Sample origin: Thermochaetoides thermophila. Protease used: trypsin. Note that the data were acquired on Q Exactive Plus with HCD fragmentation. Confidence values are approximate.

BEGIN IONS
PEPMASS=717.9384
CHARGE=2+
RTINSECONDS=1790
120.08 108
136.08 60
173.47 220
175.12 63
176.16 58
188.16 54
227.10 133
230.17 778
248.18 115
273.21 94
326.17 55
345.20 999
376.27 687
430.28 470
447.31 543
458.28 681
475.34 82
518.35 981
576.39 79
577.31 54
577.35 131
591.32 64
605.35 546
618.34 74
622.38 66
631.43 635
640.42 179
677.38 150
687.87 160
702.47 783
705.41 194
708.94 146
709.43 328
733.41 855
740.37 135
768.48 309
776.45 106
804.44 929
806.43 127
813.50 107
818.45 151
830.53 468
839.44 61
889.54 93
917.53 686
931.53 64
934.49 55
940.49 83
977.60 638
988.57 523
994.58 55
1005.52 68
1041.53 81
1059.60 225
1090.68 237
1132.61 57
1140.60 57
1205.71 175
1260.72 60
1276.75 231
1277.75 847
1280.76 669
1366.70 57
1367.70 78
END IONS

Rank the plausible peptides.
[TMT6plex]-DIFQAIAAK[TMT6plex]
ID confidence: almost certain, 99%

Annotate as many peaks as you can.
immonium F: 120.08
whole tag: 230.17
b1: 345.20
y1: 376.27
a2: 430.28
y2: 447.31
b2: 458.28
y3: 518.35
a3: 577.35
b3: 605.35
y4: 631.43
y5: 702.47
a4: 705.41
precursor-H2O++: 708.94
precursor-NH3++: 709.43
b4: 733.41
a5: 776.45
b5: 804.44
y6-NH3: 813.50
y6: 830.53
a6: 889.54
b6: 917.53
y7: 977.60
b7: 988.57
b8: 1059.60
y8: 1090.68